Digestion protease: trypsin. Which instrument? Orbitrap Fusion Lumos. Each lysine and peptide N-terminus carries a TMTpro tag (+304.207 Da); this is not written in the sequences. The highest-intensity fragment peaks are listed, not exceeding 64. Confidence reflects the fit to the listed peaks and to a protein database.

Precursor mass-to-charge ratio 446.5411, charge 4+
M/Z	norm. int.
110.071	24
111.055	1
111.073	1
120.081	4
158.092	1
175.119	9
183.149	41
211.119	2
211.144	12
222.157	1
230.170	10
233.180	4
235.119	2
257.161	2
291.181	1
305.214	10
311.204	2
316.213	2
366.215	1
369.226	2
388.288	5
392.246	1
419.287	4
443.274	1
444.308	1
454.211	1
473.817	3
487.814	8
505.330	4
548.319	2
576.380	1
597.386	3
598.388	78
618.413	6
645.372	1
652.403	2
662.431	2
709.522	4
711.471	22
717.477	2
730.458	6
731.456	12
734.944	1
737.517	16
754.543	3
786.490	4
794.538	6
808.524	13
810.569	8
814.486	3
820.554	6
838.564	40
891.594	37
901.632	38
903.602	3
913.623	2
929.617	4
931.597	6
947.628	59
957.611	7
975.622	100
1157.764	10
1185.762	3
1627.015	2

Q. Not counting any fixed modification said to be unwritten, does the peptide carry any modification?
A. None.

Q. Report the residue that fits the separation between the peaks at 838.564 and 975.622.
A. Here the gap is 137.058, a match for histidine (H) with its residue mass of 137.059.

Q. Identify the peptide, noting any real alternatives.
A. KTHPLFK
Reliability: 99%

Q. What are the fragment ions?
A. {"y2": 598.388, "y3": 711.471, "y4": 808.524, "b1": 737.517, "b2": 838.564, "b3": 975.622, "b5": 1185.762, "y2-17^2+": 291.181, "b2-18": 820.554, "b3-18": 957.611, "a1": 709.522, "a2": 810.569, "a3": 947.628, "a5": 1157.764, "internal-PL-28": 183.149, "internal-PL": 211.144, "internal-HP": 235.119, "immonium H": 110.071, "immonium F": 120.081, "whole tag": 305.214, "immonium H M+1": 111.073}

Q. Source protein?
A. Cytochrome b (Mt-Cyb, P00158), residues 6 to 12 (other genes whose proteins hold it: 9).

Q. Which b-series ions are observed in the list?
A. b1, b2, b3 and b5.